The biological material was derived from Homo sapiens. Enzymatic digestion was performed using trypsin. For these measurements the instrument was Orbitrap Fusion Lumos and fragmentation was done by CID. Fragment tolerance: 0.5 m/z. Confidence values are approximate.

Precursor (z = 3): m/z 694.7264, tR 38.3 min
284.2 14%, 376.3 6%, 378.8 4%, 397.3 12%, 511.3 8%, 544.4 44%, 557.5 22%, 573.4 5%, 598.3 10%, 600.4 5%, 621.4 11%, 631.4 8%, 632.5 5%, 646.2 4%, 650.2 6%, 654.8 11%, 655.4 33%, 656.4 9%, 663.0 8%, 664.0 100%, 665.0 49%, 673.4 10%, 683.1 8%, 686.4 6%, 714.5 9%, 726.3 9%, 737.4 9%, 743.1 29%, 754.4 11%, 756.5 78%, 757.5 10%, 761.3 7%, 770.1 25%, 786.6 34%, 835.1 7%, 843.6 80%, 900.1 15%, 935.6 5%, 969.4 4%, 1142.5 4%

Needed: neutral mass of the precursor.
It comes to 2081.157 Da, via (m/z − 1.00728) × 3.

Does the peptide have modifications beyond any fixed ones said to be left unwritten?
Yes. To be listed: a TMT 6/10/11-plex tag on K11 and a TMT 6/10/11-plex tag on K16.

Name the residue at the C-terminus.
Lysine (K).

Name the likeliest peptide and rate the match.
{"DPALNSGVSQK[+229.1629]PDPAK[+229.1629]": "firm, 99%"}

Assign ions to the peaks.
284.2 b3+, 376.3 y1+, 378.8 y5++, 397.3 b4+, 511.3 b5+, 544.4 y3+, 557.5 y6++, 598.3 b6+, 600.4 y13+++, 621.4 y7++, 654.8 b11-H2O++, 655.4 b7+, 656.4 b7+ 13C, 664.0 b11++, 714.5 y9++, 737.4 b8-NH3+, 743.1 y10++, 754.4 b8+, 756.5 y5+, 757.5 y5+ 13C, 770.1 b13++, 786.6 y11++, 843.6 y12++, 900.1 y13++, 935.6 y14++, 969.4 b10+

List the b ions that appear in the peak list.
b3, b4, b5, b6, b7, b8, b10, b11 and b13.

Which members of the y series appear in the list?
y1, y3, y5, y6, y7, y9, y10, y11, y12, y13 and y14.